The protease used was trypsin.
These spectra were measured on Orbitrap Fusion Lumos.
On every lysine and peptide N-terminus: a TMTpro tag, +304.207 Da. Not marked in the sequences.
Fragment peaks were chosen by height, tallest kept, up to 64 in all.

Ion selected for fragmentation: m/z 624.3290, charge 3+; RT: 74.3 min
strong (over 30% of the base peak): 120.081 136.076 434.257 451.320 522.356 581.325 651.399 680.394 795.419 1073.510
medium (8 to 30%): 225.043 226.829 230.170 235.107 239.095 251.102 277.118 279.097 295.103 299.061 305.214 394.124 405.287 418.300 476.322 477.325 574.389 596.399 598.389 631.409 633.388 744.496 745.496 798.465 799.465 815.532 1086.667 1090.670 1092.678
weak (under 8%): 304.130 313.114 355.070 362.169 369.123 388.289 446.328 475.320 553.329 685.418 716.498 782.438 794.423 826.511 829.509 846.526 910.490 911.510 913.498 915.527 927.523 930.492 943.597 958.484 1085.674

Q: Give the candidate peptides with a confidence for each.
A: EFVDYDFEAK
ID confidence: confident
Alternative assignments: none in contention

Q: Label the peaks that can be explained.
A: y1 +K (451.320); y2 +A (522.356); y3 +E (651.399); y4 +F (798.465); y5 +D (913.498); b1 +E (434.257); b2 +F (581.325); b3 +V (680.394); b4 +D (795.419); b5 +Y (958.484); b6 +D (1073.510); y3-H2O (633.388); a2 (553.329); a5 (930.492); internal DY-CO (251.102); internal FE (277.118); internal DY (279.097); internal FVD (362.169); internal DYD (394.124); imm F (120.081); imm Y (136.076); cleaved tag (305.214)

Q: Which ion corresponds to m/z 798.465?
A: m/z: 798.465 | Ion: y4 | Description: the last 4 residues (FEAK), charge 1+

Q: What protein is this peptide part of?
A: Large ribosomal subunit protein bL17 (rplQ, Q6MJ37), residues 115 to 124.